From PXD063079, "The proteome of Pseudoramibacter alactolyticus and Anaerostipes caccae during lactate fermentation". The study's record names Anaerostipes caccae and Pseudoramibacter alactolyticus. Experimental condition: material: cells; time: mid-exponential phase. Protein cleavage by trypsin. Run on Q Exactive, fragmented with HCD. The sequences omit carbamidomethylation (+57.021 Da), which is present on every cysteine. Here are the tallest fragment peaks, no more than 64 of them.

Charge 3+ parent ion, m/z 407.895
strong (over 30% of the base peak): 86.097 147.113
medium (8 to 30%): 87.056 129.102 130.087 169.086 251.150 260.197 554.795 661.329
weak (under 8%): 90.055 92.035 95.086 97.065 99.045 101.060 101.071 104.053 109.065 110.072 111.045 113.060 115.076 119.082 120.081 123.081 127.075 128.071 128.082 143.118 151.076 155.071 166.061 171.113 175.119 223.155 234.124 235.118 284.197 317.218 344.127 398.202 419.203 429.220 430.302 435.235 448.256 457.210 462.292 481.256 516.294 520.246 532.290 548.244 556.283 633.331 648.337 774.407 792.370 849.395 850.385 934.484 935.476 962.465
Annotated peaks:
ion	m/z
imm(L/I)	86.10
imm(M)	104.05
imm(F)	120.08
y1-18	129.10
y1-17	130.09
int(GL-28)	143.12
y1	147.11
int(GL)	171.11
y2	260.20
y3	317.22
int(FRD)	419.20
y4	448.26
y8^2	481.26
b4	532.29
int(FRDE)	548.24
y9^2	554.80
a5	633.33
b5	661.33
b6	774.41
a8	934.48
b8	962.47
Candidates, best first: {"IFRDELMGLK": 0.99}
Modified residues: none; Chemical formula: C55H92N14O15S; Calculated mass: 1220.6587 Da; Explained intensity: 62%; Cleavages seen: 8 of 9; From protein: CoA transferase (ANACAC_03495, B0MIP0); Residues: 508-517; Measured neutral mass: 1220.663 Da; Residues the ladder does not order: R3-D4